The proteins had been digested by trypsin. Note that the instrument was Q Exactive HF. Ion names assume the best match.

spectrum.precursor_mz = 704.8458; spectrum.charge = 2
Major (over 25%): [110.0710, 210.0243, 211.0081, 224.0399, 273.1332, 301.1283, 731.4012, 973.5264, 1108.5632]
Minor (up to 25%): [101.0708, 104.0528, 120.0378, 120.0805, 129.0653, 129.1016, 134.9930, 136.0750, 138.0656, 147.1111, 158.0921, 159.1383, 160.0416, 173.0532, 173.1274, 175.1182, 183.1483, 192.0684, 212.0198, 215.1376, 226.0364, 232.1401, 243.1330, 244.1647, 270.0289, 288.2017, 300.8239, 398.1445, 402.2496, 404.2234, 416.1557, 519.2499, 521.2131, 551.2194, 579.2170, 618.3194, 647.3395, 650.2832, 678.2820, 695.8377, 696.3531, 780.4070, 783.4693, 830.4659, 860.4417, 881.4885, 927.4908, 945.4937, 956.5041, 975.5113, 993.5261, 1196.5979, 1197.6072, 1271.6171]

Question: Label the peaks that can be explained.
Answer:
175.1182: y1 +R
232.1401: y2 +G
404.2234: y4 +TA
519.2499: y5 +D
618.3194: y6 +V
731.4012: y7 +I
830.4659: y8 +V
993.5261: y9 +Y
1108.5632: y10 +D
1271.6171: y11 +Y
301.1283: b2 +HY
416.1557: b3 +D
579.2170: b4 +Y
678.2820: b5 +V
158.0921: y1-NH3
975.5113: y9-H2O
398.1445: b3-H2O
273.1332: a2
551.2194: a4
695.8377: precursor-H2O++
101.0708: int AG-CO
129.0653: int AG
110.0710: imm. H
136.0750: imm. Y

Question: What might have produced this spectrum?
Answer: HYDYVIVDTAGR [99%]

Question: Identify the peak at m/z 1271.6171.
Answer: The peak at m/z 1271.6171 is the ion y11, which here means the last 11 residues (YDYVIVDTAGR), charge 1+.